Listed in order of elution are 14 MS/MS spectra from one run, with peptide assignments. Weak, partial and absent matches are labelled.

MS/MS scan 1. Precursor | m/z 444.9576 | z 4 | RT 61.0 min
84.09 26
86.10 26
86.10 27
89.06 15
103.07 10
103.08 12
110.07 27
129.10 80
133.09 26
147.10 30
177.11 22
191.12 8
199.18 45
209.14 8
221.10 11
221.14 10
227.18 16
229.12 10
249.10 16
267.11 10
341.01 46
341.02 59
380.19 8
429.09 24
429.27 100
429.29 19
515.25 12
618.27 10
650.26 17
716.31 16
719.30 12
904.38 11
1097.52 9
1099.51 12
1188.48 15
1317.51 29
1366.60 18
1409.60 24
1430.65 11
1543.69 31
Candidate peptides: not identified

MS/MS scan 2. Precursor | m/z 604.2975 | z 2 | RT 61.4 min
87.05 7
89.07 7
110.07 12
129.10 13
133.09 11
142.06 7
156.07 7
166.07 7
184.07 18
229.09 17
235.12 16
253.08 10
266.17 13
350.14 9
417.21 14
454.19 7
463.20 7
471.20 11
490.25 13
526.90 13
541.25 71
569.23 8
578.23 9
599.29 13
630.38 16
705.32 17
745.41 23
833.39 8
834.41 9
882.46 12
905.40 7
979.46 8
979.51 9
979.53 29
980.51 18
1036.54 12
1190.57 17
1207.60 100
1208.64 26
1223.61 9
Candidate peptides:
1. [Carbamidomethyl]-GNPHDFAHKK (tentative, 40%)
Ion assignments:
- 745.41: y6
- 229.09: b2
- 630.38: y5
- 129.10: y1-H2O
- 110.07: immonium H
- 882.46: y7
- 578.23: b5
- 979.51: y8
- 463.20: b4

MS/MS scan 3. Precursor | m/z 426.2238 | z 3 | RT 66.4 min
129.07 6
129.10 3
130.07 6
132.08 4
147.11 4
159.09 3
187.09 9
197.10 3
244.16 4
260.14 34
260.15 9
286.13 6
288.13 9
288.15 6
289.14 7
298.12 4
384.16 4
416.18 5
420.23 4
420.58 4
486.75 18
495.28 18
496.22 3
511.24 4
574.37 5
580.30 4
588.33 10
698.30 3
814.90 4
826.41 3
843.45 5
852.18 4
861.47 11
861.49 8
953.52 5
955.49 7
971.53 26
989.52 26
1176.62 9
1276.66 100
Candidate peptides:
1. TWQTADK[Carbamidomethyl]NKK (doubtful, 20%)
2. TWQTADKNK[Carbamidomethyl]K (doubtful, 20%)
Ion assignments, taking the likeliest candidate:
- 1276.66: parent
- 260.14: a2
- 971.53: y8-H2O
- 989.52: y8
- 486.75: y8-NH3^2
- 861.49: y7
- 416.18: internal-QTAD
- 843.45: y7-H2O
- 574.37: y4
- 420.23: parent-H2O^3
- 147.11: y1
- 129.10: y1-H2O

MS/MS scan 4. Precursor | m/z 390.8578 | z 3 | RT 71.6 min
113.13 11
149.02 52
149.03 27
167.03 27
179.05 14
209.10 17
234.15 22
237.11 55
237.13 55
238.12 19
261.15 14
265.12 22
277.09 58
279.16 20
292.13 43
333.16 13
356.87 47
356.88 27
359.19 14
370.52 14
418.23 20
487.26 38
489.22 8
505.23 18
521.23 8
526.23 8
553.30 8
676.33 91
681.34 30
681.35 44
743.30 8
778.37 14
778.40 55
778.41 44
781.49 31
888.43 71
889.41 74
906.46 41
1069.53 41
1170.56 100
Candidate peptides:
1. TYQPH[Carbamidomethyl]NTPR (fairly confident, 90%)
Ion assignments:
- 888.43: y7-H2O
- 237.13: a2
- 778.40: y6
- 681.35: y5
- 906.46: y7
- 1069.53: y8
- 487.26: y4
- 265.12: b2

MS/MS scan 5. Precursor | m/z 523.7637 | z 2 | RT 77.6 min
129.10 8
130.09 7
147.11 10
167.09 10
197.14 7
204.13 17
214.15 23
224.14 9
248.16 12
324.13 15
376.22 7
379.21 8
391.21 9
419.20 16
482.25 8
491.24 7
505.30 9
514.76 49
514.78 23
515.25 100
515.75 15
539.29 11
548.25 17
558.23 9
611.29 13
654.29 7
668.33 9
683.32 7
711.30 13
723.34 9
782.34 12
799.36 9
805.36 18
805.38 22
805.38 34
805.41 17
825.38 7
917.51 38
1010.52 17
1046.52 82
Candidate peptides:
1. QLH[Carbamidomethyl]EYATK (tentative, 55%)
2. QLHE[Carbamidomethyl]YATK (doubtful, 20%)
Ion assignments, taking the likeliest candidate:
- 515.25: parent-NH3^2
- 514.76: parent-H2O^2
- 805.38: y6
- 214.15: a2
- 419.20: b3-NH3
- 711.30: b5-NH3
- 611.29: y5
- 248.16: y2
- 782.34: b6-NH3
- 147.11: y1
- 799.36: b6
- 482.25: y4
- 130.09: y1-NH3

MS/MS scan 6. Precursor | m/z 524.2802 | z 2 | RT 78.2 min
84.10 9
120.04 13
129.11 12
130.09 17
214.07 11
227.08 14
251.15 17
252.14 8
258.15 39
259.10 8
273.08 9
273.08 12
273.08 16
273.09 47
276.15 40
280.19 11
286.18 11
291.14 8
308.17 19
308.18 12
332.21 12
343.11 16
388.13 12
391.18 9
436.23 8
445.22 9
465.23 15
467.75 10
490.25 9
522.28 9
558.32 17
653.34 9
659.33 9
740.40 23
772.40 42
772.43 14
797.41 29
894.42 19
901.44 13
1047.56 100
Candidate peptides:
1. [Carbamidomethyl]-LHHLVDEK (doubtful, 35%)
2. LH[Carbamidomethyl]HLVDEK (doubtful, 25%)
3. LHH[Carbamidomethyl]LVDEK (doubtful, 15%)
Ion assignments, taking the likeliest candidate:
- 772.40: b6
- 276.15: y2
- 258.15: y2-H2O
- 740.40: y6
- 308.17: b2
- 558.32: b4
- 901.44: b7
- 445.22: b3
- 490.25: y4
- 391.18: y3

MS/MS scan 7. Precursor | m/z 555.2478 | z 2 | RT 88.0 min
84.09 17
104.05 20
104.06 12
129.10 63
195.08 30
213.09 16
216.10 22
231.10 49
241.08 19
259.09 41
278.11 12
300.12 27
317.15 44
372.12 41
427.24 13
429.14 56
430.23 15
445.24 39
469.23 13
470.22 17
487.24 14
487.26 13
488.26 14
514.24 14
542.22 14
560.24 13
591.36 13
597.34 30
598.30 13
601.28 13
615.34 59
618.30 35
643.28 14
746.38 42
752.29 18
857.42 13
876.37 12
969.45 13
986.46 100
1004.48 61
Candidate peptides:
1. EEMGLTNM[Carbamidomethyl]K (doubtful, 30%)
2. EEM[Carbamidomethyl]GLTNMK (doubtful, 5%)
Ion assignments, taking the likeliest candidate:
- 129.10: y1-H2O
- 429.14: b4-H2O
- 231.10: a2
- 259.09: b2
- 372.12: b3-H2O
- 104.05: immonium M
- 241.08: b2-H2O
- 643.28: b6-H2O
- 542.22: b5-H2O
- 560.24: b5

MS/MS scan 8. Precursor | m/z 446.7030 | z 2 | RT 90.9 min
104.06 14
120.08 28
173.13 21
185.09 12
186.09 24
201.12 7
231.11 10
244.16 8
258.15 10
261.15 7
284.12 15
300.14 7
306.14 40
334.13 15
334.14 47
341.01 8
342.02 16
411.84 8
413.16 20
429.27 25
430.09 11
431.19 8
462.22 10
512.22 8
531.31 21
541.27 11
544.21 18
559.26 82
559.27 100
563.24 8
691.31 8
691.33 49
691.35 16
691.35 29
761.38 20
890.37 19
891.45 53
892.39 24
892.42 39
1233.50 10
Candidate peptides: unidentified

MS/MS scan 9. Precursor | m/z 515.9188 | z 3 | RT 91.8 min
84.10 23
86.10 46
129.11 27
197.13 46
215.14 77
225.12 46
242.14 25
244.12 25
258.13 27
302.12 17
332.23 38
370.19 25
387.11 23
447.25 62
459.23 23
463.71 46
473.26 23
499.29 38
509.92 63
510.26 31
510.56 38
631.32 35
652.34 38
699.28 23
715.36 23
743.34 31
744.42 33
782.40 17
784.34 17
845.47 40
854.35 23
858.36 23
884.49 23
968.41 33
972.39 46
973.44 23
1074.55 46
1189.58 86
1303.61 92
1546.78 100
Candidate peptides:
1. ELNDERDNIDKK[Carbamidomethyl] (tentative, 50%)
2. ELNDERDNIDK[Carbamidomethyl]K (doubtful, 25%)
Ion assignments, taking the likeliest candidate:
- 1303.61: y10
- 1189.58: y9
- 215.14: a2
- 509.92: parent-H2O^3
- 447.25: y3
- 1074.55: y8
- 225.12: b2-H2O
- 332.23: y2
- 968.41: b8-H2O
- 854.35: b7-H2O
- 473.26: y7^2

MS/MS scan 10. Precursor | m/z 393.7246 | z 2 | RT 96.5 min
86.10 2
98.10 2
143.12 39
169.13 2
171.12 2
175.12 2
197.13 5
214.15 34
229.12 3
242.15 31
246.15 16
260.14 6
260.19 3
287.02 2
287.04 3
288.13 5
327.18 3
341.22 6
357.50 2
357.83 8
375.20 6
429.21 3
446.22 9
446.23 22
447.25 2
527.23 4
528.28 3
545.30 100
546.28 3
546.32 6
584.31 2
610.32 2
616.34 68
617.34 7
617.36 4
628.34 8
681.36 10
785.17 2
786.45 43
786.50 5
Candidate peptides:
1. [Carbamidomethyl]-IAVAEAR (fairly confident, 85%)
Ion assignments:
- 545.30: y5
- 616.34: y6
- 786.45: parent
- 214.15: a2
- 242.15: b2
- 446.23: y4
- 246.15: y2
- 375.20: y3
- 341.22: b3
- 528.28: y5-NH3
- 429.21: y4-NH3
- 175.12: y1
- 171.12: b1

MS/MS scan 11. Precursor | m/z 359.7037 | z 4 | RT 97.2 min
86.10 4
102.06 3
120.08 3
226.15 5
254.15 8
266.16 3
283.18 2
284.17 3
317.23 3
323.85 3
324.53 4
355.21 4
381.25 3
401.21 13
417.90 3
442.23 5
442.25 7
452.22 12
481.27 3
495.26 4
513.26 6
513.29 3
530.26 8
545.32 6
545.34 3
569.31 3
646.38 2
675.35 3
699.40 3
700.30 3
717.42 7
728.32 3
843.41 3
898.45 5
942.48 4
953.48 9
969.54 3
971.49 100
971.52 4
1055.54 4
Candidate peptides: unknown

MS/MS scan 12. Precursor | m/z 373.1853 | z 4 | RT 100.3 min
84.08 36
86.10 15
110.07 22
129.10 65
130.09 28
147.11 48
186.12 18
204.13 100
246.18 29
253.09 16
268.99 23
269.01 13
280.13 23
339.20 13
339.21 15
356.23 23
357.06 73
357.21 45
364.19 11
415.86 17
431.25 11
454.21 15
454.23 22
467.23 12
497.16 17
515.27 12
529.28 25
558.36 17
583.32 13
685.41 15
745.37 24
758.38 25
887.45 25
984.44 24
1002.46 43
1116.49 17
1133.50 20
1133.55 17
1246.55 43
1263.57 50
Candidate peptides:
1. KYTIHDEN[Deamidated]NQVK (tentative, 50%)
2. KYTIHDENN[Deamidated]QVK (tentative, 45%)
Ion assignments, taking the likeliest candidate:
- 129.10: y1-H2O
- 147.11: y1
- 357.21: y3-NH3
- 1002.46: b8
- 246.18: y2
- 130.09: y1-NH3
- 758.38: b6
- 745.37: parent^2
- 984.44: y8
- 356.23: y3-H2O
- 110.07: immonium H
- 1116.49: b9
- 497.16: internal-HDEN[Deamidated]
- 86.10: immonium L/I
- 467.23: internal-TIHD

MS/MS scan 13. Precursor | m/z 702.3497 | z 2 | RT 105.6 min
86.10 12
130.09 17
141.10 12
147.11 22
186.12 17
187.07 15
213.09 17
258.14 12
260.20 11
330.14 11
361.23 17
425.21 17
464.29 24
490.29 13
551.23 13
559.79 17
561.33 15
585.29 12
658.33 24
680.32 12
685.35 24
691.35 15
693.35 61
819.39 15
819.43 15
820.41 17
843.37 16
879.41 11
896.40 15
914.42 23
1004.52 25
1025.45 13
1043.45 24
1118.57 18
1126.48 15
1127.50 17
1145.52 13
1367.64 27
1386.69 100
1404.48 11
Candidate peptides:
1. EGVNK[Carbamidomethyl]EEAETIK (doubtful, 35%)
2. EGVNKE[Carbamidomethyl]EAETIK (doubtful, 20%)
3. EGVNKEE[Carbamidomethyl]AETIK (doubtful, 20%)
Ion assignments, taking the likeliest candidate:
- 693.35: parent-H2O^2
- 1004.52: y8
- 1043.45: b9
- 914.42: b8
- 1118.57: y9
- 1127.50: b10-NH3
- 559.79: y9^2
- 843.37: b7
- 561.33: y5
- 896.40: b8-H2O
- 1025.45: b9-H2O
- 490.29: y4
- 258.14: a3
- 585.29: b5
- 260.20: y2

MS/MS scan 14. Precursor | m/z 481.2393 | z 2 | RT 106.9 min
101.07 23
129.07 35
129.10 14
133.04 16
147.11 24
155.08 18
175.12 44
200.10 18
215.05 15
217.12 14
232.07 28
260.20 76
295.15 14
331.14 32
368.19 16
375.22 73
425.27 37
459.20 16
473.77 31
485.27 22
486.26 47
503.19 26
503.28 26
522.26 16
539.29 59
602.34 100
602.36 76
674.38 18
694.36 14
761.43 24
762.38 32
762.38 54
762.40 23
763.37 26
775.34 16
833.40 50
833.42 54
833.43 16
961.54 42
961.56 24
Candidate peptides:
1. GAAC[Carbamidomethyl]VQN[Deamidated]LK (confident, 99%)
Ion assignments:
- 260.20: y2
- 602.36: y5
- 375.22: y3
- 762.38: y6
- 833.42: y7
- 486.26: y4-NH3
- 129.07: b2
- 331.14: internal-AC[Carbamidomethyl]V
- 503.28: y4
- 503.19: internal-C[Carbamidomethyl]VQN[Deamidated]
- 147.11: y1
- 200.10: b3
- 133.04: immonium C(cam)
- 459.20: b5
- 129.10: y1-H2O

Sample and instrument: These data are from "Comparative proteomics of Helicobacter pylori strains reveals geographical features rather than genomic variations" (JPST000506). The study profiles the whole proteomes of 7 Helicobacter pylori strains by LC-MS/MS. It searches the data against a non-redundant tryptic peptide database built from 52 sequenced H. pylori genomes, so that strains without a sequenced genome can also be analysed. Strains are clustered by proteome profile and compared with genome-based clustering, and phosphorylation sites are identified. Sample details: organism: Helicobacter pylori. Digestion was done with trypsin.